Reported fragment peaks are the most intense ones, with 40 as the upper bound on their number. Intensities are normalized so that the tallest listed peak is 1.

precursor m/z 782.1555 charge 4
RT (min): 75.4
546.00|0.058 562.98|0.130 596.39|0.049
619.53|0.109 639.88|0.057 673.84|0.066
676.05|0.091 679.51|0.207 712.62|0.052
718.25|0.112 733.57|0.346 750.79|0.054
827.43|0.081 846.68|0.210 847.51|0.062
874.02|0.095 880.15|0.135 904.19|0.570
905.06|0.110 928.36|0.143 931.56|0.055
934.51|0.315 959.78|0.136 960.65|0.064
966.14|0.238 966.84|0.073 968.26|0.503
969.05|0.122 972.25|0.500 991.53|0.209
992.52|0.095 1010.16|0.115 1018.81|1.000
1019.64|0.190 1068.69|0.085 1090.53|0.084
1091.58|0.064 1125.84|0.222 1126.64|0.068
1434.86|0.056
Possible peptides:
- VLLYGTASADVTQDIIDLLNNQYKQDSK (confident)
Modified residues: none | Error: +0.0 ppm | Bond coverage: 13 of 27 | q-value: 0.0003 | Precursor neutral mass: 3124.593 Da
Identified fragments:
y9++: 562.98
y10++: 619.53
y11++: 676.05
y12++: 733.57
y14++: 846.68
y15++: 904.19
y16++: 968.26
y17++: 1018.81
y17+++: 679.51
y18+++: 712.62
y19++: 1125.84
y19+++: 750.79
y25+++: 934.51
y26+++: 972.25
b7: 718.25
b10: 991.53
b11: 1090.53
b12++: 596.39
b10 isotope: 992.52
b11 isotope: 1091.58

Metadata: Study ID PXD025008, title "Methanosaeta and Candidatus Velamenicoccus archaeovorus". The peptides come from proteins digested with trypsin. Acquisition details: instrument LTQ Orbitrap Velos, fragmentation CID. Fragment tolerance: 0.5 m/z.